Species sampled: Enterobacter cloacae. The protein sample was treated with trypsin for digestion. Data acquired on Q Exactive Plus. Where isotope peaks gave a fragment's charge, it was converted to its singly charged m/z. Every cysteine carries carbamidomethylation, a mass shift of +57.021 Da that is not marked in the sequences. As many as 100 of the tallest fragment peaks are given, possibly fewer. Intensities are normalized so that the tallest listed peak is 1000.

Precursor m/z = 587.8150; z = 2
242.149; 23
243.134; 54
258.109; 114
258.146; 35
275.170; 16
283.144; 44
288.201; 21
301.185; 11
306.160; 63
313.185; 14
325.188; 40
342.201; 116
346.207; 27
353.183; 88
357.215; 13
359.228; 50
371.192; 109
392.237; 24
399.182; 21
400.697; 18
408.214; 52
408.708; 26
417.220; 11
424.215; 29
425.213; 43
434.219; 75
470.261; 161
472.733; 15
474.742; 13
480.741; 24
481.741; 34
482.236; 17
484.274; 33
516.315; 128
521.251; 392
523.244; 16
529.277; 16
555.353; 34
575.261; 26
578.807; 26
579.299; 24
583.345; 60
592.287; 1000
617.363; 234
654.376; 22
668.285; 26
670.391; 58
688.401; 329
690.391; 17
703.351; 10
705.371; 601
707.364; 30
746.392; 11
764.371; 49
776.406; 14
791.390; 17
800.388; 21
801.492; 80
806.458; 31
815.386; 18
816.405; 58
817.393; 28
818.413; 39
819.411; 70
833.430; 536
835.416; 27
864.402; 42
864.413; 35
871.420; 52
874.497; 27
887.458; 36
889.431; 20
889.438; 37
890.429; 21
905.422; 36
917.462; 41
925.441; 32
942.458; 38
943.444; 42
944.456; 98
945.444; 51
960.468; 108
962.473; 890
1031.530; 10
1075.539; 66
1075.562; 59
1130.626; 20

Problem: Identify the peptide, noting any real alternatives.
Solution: VLEQIASQMR
P(correct): 99%
Close rivals: none close

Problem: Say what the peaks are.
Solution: 306.160 y2, 434.219 y3, 521.251 y4, 592.287 y5, 705.371 y6, 833.430 y7, 417.220 y7²⁺, 962.473 y8, 481.741 y8²⁺, 1075.562 y9, 342.201 b3, 470.261 b4, 583.345 b5, 654.376 b6, 575.261 y5-NH3, 816.405 y7-NH3, 408.214 y7-H2O²⁺, 408.708 y7-NH3²⁺, 944.456 y8-H2O, 945.444 y8-NH3, 472.733 y8-H2O²⁺, 529.277 y9-H2O²⁺, 555.353 a5, 578.807 precursor-H2O²⁺, 579.299 precursor-NH3²⁺, 242.149 QI internal, 243.134 LE internal, 258.109 EQ internal, 313.185 QIA internal, 353.183 LEQ-H2O internal, 371.192 LEQ internal, 484.274 LEQI internal

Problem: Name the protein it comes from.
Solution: DNA topoisomerase (ATP-hydrolyzing) (parC_1, A0A377LTF0), residues 149 to 158; the same sequence is also encoded elsewhere (other genes: 1).

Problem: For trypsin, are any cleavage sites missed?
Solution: No missed sites.